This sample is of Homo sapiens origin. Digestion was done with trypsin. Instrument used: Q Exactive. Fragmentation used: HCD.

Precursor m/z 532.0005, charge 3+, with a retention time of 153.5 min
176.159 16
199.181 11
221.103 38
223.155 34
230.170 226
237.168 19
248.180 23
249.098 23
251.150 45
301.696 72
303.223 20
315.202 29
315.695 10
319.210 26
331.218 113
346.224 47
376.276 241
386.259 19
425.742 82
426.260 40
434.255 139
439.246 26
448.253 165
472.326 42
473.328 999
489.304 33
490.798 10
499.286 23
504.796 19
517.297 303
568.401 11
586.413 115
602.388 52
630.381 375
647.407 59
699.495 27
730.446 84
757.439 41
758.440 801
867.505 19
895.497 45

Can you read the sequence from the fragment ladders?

Precursor: m/z 532.0005; charge: 3+; neutral mass: 1592.980 Da.

y-ion series, C-terminus onward, starting at 19.018 (water plus a proton):
y1 376.276: +357.258 = K(+229.16)
y2 473.328: +97.052 = P
y3 586.413: +113.085 = L/I
y4 699.495: +113.082 = L/I
From the last y ion to the intact peptide (MH+): 894.49 = residues left unassigned

b series from the N-terminal end, starting value H+ (1.007):
b1 331.218: +330.211 = T with the terminal +229.16
b2 517.297: +186.079 = W
b3 630.381: +113.084 = L/I
b4 758.440: +128.059 = Q
b5 895.497: +137.057 = H

The matching peptide is (+229.16)-TWIQHLIPK(+229.16); 1592.981 Da is its calculated mass. The mass differences alone cannot distinguish L from I.

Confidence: confident, 99%
Annotation:
223.155 HL-CO internal
230.170 cleaved tag
237.168 y2++
251.150 HL internal
303.223 a1
331.218 b1
376.276 y1
439.246 b5-H2O++
448.253 b5++
473.328 y2
489.304 a2
499.286 b2-H2O
504.796 b6++
517.297 b2
568.401 y3-H2O
586.413 y3
602.388 a3
630.381 b3
699.495 y4
730.446 a4
758.440 b4
867.505 a5
895.497 b5